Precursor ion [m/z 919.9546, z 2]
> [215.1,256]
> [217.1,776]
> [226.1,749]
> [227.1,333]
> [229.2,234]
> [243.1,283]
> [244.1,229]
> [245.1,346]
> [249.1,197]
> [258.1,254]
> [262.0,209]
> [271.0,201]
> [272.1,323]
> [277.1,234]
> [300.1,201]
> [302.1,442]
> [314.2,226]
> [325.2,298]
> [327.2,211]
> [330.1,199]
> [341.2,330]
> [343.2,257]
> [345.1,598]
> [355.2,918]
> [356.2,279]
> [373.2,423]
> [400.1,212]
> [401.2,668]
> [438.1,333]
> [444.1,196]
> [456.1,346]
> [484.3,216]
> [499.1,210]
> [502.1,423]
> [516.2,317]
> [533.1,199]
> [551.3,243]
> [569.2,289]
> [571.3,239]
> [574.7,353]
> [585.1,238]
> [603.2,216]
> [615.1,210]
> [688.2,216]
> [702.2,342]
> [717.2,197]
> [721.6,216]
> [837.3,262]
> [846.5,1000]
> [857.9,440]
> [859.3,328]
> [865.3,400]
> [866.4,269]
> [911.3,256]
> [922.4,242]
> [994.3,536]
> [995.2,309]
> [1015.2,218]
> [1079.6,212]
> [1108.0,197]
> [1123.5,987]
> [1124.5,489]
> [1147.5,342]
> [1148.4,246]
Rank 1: FPGAETLEEYWDLIR
How sure: 99%
Modified residues: none
Formula: C86H123N19O26
Calculated monoisotopic mass: 1837.8887 Da
Bonds covered: 12 of 14
From protein: Polyketide synthase PksL (pksL, Q05470)
Location: 4094-4108
Species: Bacillus subtilis
Precursor neutral mass: 1837.895 Da
Order taken from the database: L13-R15
Fragment assignments:
401.2	y3 +LIR
516.2	y4 +D
702.2	y5 +W
865.3	y6 +Y
994.3	y7 +E
1123.5	y8 +E
846.5	y14++
245.1	b2 +FP
302.1	b3 +G
373.2	b4 +A
502.1	b5 +E
603.2	b6 +T
271.0	y2-NH3
499.1	y4-NH3
355.2	b4-H2O
585.1	b6-H2O
217.1	a2
345.1	a4
688.2	a7
356.2	b4-H2O M+1
866.4	y6 M+1
995.2	y7 M+1
1124.5	y8 M+1

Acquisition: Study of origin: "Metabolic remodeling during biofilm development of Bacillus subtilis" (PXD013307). Source species: Bacillus subtilis subsp. subtilis NCIB 3610 = ATCC 6051 = DSM 10. The sample: strain: NCIB 3610; material: pellicle biofilm cells; time: 32 h. Protease used: trypsin. Fragmentation | HCD. MS2 resolution: low (0.5 m/z tolerance).